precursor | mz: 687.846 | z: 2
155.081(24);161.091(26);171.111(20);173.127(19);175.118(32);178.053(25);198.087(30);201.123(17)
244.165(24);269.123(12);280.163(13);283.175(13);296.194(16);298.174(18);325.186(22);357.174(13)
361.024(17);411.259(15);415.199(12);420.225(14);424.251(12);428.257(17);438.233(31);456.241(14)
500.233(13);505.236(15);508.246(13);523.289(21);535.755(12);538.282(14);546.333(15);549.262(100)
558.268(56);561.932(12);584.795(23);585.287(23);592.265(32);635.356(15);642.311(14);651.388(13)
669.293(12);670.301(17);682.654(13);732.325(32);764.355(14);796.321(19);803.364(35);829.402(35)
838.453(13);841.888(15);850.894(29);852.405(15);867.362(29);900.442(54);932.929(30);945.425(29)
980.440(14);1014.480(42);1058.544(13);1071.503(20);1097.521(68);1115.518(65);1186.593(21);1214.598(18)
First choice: VEDRISEANTVAA, probability 90%
Theoretical neutral mass: 1373.6787 Da | Matched intensity: 28% | Cleavages seen: 5 of 12 | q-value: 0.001 | Observed mass: 1373.677 Da
Matched peaks: y2 at 161.091, b7 at 829.402, b8 at 900.442, b9 at 1014.480, b10 2+ at 558.268, b11 at 1214.598, b10-H2O at 1097.521, b10-H2O 2+ at 549.262, a2 at 201.123

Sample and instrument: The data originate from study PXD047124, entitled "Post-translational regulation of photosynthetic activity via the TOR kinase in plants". Organism(s): Nicotiana benthamiana. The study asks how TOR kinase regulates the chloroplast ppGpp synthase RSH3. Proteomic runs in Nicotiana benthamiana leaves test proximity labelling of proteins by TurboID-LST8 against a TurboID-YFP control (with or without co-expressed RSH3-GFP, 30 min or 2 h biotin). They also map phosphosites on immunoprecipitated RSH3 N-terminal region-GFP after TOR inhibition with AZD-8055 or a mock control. Recorded for this sample: material: leaf; treatment: vehicle (DMSO). The protease used was trypsin. Acquisition details: instrument Q Exactive, fragmentation HCD.